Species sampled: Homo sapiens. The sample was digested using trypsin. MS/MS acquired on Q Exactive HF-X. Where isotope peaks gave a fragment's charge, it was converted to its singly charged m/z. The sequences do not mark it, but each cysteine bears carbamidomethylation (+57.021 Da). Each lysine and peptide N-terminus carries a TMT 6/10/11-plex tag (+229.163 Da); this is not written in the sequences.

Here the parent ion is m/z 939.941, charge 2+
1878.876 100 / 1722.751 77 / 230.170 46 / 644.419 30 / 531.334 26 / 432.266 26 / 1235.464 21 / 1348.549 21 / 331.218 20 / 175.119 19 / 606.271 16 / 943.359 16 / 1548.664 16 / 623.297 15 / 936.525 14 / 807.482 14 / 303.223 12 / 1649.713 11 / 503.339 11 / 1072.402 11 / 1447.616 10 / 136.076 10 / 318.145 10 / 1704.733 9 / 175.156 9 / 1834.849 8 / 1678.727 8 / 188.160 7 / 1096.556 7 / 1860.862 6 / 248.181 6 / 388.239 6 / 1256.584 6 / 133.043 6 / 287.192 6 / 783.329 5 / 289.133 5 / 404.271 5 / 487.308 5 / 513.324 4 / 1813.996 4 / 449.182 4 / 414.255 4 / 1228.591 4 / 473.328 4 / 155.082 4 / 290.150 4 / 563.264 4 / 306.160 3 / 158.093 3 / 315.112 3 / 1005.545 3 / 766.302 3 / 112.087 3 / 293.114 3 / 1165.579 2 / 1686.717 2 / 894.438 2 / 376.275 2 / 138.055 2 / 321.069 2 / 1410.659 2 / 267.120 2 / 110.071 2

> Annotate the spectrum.
175.12 = y1 +R, 306.16 = y2 +M, 623.30 = y5 +PGY, 783.33 = y6 +C, 943.36 = y7 +C, 1072.40 = y8 +E, 1235.46 = y9 +Y, 1348.55 = y10 +L, 1447.62 = y11 +V, 1548.66 = y12 +T, 331.22 = b1 +T, 432.27 = b2 +T, 531.33 = b3 +V, 644.42 = b4 +L, 807.48 = b5 +Y, 936.53 = b6 +E, 1096.56 = b7 +C, 1256.58 = b8 +C, 1410.66 = b10 +PG, 158.09 = y1-NH3, 289.13 = y2-NH3, 606.27 = y5-NH3, 766.30 = y6-NH3, 414.26 = b2-H2O, 513.32 = b3-H2O, 303.22 = a1, 404.27 = a2, 503.34 = a3, 1228.59 = a8, 1878.88 = parent, 155.08 = int. PG, 293.11 = int. YE, 315.11 = int. CPG, 318.15 = int. PGY, 321.07 = int. CC, 449.18 = int. PGYM, 112.09 = R-NH3 immonium, 133.04 = C(cam) immonium, 136.08 = Y immonium, 230.17 = whole tag

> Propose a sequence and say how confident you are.
TTVLYECCPGYMR
Est. probability: 0.99

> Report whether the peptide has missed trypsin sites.
Missed cleavages: none.

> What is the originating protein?
Periostin (POSTN, Q15063), residues 73 to 85.

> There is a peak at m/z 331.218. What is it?
At m/z 331.218: b1, corresponding to the first residue (T), charge 1+.